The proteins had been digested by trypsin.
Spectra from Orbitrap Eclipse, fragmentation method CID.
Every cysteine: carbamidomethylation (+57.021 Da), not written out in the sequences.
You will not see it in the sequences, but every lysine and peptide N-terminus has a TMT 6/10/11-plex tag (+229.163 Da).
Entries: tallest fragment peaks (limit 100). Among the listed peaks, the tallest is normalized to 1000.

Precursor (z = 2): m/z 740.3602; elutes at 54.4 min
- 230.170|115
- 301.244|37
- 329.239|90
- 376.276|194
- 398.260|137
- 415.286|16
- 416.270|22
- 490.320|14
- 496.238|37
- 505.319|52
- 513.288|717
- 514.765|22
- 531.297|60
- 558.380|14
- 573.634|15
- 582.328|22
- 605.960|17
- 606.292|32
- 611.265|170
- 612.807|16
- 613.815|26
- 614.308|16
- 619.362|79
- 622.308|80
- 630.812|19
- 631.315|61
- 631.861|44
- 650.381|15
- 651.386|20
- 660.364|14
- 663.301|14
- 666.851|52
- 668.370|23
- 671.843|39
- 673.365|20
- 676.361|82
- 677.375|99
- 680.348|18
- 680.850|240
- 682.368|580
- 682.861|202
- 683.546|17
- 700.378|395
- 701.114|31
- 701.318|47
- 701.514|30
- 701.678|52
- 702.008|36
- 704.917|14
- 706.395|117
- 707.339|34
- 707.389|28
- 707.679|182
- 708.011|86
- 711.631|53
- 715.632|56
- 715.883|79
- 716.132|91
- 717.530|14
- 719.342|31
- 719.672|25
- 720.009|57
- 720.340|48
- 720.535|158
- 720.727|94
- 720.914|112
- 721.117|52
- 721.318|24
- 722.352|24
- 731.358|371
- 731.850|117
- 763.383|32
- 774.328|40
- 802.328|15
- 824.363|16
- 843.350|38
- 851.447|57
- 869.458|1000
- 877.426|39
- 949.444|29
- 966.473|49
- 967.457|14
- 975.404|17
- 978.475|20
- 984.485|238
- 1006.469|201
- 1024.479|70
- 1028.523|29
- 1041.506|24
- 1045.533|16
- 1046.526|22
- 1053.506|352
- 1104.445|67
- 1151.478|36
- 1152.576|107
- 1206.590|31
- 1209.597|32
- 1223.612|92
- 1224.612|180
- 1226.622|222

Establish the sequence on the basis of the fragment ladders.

Charge 2+ and m/z 740.3602 put the neutral mass of the precursor at 1478.706 Da.

Reading from the C-terminal end, the y series starts at water plus a proton (19.018):
y1 376.276: +357.258 = K(+229.16)
y2 505.319: +129.043 = E
y3 619.362: +114.043 = N
y4 706.395: +87.033 = S
y5 869.458: +163.063 = Y
y6 984.485: +115.027 = D
y7 1151.478: +166.993 = S(+79.97)
Remainder from the last y ion to MH+: 328.24 = V with the terminal +229.16

b ladder from the N-terminus, baseline proton = 1.007:
b1 329.239: +328.232 = V with the terminal +229.16
b2 496.238: +166.999 = S(+79.97)
b3 611.265: +115.027 = D
b4 774.328: +163.063 = Y
b6 975.404: +201.076 = possibly N + S (order not shown)
b7 1104.445: +129.041 = E
MH+ - H2O - last b ion: 357.26 = K(+229.16)

So the match is VS(+79.97)DYSNEK, and its mass works out to 1478.706 Da.

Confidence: high, 99%
Peak annotations:
230.17	cleaved tag
301.24	a1
329.24	b1
376.28	y1
398.26	b2-H3PO4
496.24	b2
505.32	y2
513.29	b3-H3PO4
611.27	b3
619.36	y3
706.40	y4
731.36	precursor-H2O²⁺
731.85	precursor-NH3²⁺
763.38	b5-H3PO4
774.33	b4
843.35	b5-H2O
851.45	y5-H2O
869.46	y5
877.43	b6-H3PO4
966.47	y6-H2O
967.46	y6-NH3
975.40	b6
984.49	y6
1006.47	b7-H3PO4
1053.51	y7-H3PO4
1104.45	b7
1151.48	y7